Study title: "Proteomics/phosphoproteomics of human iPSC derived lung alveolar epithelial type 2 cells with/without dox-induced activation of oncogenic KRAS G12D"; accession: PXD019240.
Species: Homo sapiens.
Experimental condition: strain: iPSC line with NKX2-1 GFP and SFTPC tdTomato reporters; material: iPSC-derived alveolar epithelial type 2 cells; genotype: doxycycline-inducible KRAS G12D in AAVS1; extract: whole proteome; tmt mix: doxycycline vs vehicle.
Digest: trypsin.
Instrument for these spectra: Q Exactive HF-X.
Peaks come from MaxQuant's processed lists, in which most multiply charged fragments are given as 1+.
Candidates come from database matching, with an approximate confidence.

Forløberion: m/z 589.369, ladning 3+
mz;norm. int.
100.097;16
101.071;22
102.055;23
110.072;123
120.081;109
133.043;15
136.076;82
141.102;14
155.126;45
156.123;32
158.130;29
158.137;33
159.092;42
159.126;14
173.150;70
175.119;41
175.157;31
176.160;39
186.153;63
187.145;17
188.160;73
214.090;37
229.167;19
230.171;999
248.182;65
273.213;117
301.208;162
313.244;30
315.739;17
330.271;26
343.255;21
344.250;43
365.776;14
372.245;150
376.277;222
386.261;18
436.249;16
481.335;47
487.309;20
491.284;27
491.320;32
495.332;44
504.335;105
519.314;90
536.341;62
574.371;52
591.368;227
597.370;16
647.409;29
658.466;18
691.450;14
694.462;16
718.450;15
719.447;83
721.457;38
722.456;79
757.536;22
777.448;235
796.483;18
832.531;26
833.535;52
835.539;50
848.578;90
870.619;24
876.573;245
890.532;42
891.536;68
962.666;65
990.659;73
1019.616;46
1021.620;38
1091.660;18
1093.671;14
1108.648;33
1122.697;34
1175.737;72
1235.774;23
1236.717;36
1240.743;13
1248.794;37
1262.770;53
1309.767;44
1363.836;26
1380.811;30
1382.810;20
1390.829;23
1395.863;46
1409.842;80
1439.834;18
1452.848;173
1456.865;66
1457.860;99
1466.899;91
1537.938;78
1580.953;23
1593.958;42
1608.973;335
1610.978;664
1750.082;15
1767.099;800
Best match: [TMT6plex]-AAFK[TMT6plex]IWSQK[TMT6plex] (0.99)
PTMs: a TMT 6/10/11-plex tag on the N-terminus, a TMT 6/10/11-plex tag on K4 and a TMT 6/10/11-plex tag on K9; Molecular formula: C76[13C]12H139N16[15N]3O18; Matched intensity: 39%; From protein: 4-trimethylaminobutyraldehyde dehydrogenase (ALDH9A1, P49189); Protein positions: 60-68
Fragment matches: 376.277 y1; 504.335 y2; 591.368 y3; 777.448 y4; 890.532 y5; 301.208 b1; 372.245 b2; 519.314 b3; 876.573 b4; 495.332 b5(2+); 1175.737 b6; 1262.770 b7; 1390.829 b8; 487.309 y2-NH3; 273.213 a1; 344.250 a2; 491.320 a3; 848.578 a4; 101.071 Imm-Q; 120.081 Imm-F; 159.092 Imm-W; 230.171 tag ion